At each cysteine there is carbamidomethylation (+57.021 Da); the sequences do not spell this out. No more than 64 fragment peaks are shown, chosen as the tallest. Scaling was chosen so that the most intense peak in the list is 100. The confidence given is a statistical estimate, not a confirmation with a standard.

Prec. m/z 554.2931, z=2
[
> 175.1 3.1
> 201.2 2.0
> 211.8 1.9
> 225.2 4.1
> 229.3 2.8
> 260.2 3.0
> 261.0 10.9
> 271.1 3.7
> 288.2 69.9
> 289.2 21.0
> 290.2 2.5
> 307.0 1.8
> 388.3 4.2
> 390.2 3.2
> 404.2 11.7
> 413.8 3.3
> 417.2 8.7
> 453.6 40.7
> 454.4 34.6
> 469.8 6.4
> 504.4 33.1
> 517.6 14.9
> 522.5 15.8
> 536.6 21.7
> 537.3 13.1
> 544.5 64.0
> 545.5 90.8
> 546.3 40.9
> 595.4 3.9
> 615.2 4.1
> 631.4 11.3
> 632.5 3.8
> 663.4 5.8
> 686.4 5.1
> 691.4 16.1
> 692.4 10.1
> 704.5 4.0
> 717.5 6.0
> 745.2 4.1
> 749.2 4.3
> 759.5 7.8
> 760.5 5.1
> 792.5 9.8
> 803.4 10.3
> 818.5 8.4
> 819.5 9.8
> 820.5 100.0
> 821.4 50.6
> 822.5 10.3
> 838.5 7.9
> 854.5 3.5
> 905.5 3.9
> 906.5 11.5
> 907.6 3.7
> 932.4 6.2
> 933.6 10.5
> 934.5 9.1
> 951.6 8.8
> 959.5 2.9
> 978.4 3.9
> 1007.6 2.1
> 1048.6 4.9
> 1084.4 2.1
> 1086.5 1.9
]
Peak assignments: y1 = 175.1, y2-NH3 = 271.1, y2 = 288.2, y3 = 417.2, parent-H2O^2 = 545.5, y4 = 546.3, a5 = 663.4, b5 = 691.4, a6 = 792.5, b6-NH3 = 803.4, b6 = 820.5, b6 isotope = 821.4, y6 = 838.5, a7 = 905.5, b7 = 933.6, y7 = 951.6
Candidates, best first:
* RLYEEEIR	85%
Mods: none
Chemical formula: C48H78N14O16
Matched intensity: 49%
Bonds covered: 6 of 7
Precursor neutral mass: 1106.572 Da

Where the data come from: Species: Populus tremula x Populus alba. Experimental condition: strain: INRA 717-1B4; material: leaf; extract: chitin bead affinity pull-down, SDS-PAGE gel slice in-gel tryptic digest. Digested with trypsin. Which instrument? LTQ Orbitrap Velos. The fragment scans are low resolution (about ±0.5 m/z).